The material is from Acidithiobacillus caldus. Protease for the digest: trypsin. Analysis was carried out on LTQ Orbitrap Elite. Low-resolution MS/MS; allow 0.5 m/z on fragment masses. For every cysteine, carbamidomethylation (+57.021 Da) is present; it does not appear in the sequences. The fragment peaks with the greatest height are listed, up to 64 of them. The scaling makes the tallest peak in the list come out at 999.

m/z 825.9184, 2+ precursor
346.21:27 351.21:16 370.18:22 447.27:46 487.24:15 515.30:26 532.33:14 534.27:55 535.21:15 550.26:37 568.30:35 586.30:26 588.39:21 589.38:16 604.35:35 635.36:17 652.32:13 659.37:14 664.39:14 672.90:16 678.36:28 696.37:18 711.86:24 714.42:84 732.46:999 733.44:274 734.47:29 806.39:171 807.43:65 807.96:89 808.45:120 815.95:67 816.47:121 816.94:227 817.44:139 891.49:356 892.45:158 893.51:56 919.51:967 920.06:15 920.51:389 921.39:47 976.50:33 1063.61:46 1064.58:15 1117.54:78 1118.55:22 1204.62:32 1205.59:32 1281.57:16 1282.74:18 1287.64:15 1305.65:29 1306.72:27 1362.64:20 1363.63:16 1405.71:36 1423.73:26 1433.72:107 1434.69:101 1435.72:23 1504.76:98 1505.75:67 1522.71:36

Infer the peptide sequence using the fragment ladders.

Neutral precursor mass: 1649.822 Da, from m/z 825.9184 at charge 2+.

Here is the y series, read from the C-terminus and starting from water plus a proton (19.018):
y? 346.21: +327.19 = a stretch that the mass alone does not identify
y? 447.27: +101.06 = T
y? 534.27: +87.00 = S
y? 635.36: +101.09 = T
y? 732.46: +97.10 = P
y? 976.50: +244.04 = maybe D + E, or F + P, or L/I + M, or M(+15.99) + P; order not shown
y? 1063.61: +87.11 = S
y? 1423.73: +360.12 = a stretch that the mass alone does not identify
Delta (MH+ - last y): 227.10 = maybe A + R, or K/Q + V, or L/I + N; order not shown

b series read N-terminus first; origin at a proton (1.007):
b? 370.18: +369.17 = a stretch that the mass alone does not identify
b? 588.39: +218.21 = maybe A + F, or A + M(+15.99), or M + S; order not shown
b? 806.39: +218.00 = maybe A + F, or A + M(+15.99), or M + S; order not shown
b? 919.51: +113.12 = L/I
b? 1117.54: +198.03 = maybe P + T, or V + V; order not shown
b? 1204.62: +87.08 = S
b? 1305.65: +101.03 = T
b? 1362.64: +56.99 = G
b? 1433.72: +71.08 = A
b? 1504.76: +71.04 = A
MH+ - H2O - last b ion: 128.06 = K/Q

Across the two ladders, b 370.18 to the complement of y 1423.73: 142.07 = perhaps A + A
Across the two ladders, b 806.39 to the complement of y 976.50: 131.05 = M

Partial sequence: [gap 227.10][gap 142.07][gap 218.21]SMLPTSTGAA(K/Q). L is written for L/I.

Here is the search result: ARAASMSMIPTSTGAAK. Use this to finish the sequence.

- AR: calculated 227.138, observed 227.10
- AA: calculated 142.074, observed 142.07
- SM: calculated 218.073, observed 218.21
Whole peptide: calculated 1649.823 Da, measured 1649.822.

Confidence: 0.99
Ion assignments:
346.21 → y4
447.27 → y5
534.27 → y6
635.36 → y7
732.46 → y8
976.50 → y10
1063.61 → y11
1423.73 → y15
370.18 → b4
588.39 → b6
806.39 → b8
919.51 → b9
1117.54 → b11
1204.62 → b12
1305.65 → b13
1362.64 → b14
1433.72 → b15
1504.76 → b16
714.42 → y8-H2O
1287.64 → b13-H2O
891.49 → a9
816.94 → parent-H2O++
535.21 → y6 isotope
733.44 → y8 isotope
807.43 → b8 isotope
1064.58 → y11 isotope
1118.55 → b11 isotope
1306.72 → b13 isotope
1363.63 → b14 isotope
1434.69 → b15 isotope
1505.75 → b16 isotope